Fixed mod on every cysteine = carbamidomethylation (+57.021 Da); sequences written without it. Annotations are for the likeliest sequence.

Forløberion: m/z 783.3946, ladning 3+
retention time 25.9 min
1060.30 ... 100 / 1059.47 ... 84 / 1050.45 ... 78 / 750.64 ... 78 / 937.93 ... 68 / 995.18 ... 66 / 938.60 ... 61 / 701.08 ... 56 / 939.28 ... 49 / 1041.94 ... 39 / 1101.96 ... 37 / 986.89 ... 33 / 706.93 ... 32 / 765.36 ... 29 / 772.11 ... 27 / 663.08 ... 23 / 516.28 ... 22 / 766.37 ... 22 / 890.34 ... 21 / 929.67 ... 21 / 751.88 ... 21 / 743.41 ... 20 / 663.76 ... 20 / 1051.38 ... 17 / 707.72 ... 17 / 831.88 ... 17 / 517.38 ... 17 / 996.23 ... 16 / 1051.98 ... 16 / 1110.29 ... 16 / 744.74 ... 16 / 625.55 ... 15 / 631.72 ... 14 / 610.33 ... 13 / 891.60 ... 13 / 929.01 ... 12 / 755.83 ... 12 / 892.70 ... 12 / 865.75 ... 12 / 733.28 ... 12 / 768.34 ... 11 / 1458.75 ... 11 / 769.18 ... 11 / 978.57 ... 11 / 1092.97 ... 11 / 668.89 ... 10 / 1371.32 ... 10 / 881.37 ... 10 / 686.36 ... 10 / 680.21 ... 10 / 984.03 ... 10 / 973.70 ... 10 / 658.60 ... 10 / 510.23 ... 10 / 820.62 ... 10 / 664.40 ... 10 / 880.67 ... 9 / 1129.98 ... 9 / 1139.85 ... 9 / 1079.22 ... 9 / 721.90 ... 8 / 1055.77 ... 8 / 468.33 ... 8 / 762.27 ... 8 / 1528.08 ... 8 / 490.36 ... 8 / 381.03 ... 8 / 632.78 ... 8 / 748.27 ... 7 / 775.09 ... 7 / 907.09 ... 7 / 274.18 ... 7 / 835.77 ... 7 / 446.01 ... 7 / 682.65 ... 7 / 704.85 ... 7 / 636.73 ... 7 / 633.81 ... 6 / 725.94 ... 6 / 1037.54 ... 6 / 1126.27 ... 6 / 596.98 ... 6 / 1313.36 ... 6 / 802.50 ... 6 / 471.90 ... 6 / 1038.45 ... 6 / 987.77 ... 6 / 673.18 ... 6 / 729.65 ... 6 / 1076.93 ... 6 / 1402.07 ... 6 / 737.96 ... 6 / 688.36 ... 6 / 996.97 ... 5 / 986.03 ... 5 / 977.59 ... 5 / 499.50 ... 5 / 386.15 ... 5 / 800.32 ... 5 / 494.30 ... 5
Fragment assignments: y4 at 516.28; y11^2 at 610.33; y18^3 at 663.76; b6 or b12^2 at 686.36; y19^3 at 706.93; y20^3 at 750.64; b14^2 at 765.36; b7-17 at 768.34; y7-17 at 802.50; y15^2 at 831.88; y16-18^2 at 880.67; y8 at 890.34; y17-18^2 at 929.01; y17^2 at 937.93; y9 at 977.59; y18-18^2 at 986.03; y18^2 at 995.18; b19^2 at 1037.54; y19^2 at 1059.47; b20^2 at 1101.96; b13 at 1458.75
Candidate peptides:
- VMENPN(+0.98)VTKDELSASTDKLQK - 65%
- VMEN(+0.98)PNVTKDELSASTDKLQK - 30%
Species: Trypanosoma brucei; Precursor neutral mass: 2347.162 Da

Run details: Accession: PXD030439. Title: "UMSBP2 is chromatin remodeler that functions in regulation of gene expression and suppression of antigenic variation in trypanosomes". Taxonomy: Trypanosoma brucei. For digestion, trypsin was used. Instrument: LTQ Orbitrap; fragmentation: CID. Low-resolution MS/MS; allow 0.5 m/z on fragment masses.